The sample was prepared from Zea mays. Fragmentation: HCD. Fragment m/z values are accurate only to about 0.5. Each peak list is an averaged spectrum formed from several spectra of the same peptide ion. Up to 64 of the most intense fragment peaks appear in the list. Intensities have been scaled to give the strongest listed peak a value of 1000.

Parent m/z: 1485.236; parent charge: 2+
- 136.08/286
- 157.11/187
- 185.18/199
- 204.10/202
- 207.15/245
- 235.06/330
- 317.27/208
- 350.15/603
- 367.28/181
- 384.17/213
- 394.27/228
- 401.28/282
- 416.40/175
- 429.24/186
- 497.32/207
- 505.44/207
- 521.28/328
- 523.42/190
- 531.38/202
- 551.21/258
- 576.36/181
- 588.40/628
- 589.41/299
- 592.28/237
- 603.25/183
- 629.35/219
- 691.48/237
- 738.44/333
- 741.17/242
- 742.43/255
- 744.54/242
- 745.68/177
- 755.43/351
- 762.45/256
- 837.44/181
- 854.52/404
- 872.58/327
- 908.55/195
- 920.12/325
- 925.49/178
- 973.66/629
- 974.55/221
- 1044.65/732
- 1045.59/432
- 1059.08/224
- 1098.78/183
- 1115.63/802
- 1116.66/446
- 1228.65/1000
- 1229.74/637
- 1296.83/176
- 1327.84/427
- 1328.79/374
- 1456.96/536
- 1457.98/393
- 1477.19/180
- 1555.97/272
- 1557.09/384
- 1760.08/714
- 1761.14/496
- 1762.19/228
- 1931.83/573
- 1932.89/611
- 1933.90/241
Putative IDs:
  AYDFSNGVAIGDGFVEVLAATQRPGTEGK (prob. 99%)
PTMs: none; Formula: C131H201N35O44; Calculated monoisotopic mass: 2968.4567 Da
Interpreted peaks: imm(Y) (136.08) | y_2 (204.10) | a_2 (207.15) | b_2 (235.06) | b_3 (350.15) | y_4-18 (416.40) | b_4 (497.32) | y_6 (588.40) | y_6 iso1 (589.41) | b_7-17 (738.44) | y_7 (744.54) | b_7 (755.43) | b_8-17 (837.44) | b_8 (854.52) | y_8 (872.58) | b_9-17 (908.55) | b_9 (925.49) | y_9 (973.66) | y_9 iso1 (974.55) | y_10 (1044.65) | y_10 iso1 (1045.59) | y_11 (1115.63) | y_11 iso1 (1116.66) | y_12 (1228.65) | y_12 iso1 (1229.74) | y_13 (1327.84) | y_13 iso1 (1328.79) | y_14 (1456.96) | y_14 iso1 (1457.98) | y_15 (1555.97) | y_17 (1760.08) | y_17 iso1 (1761.14)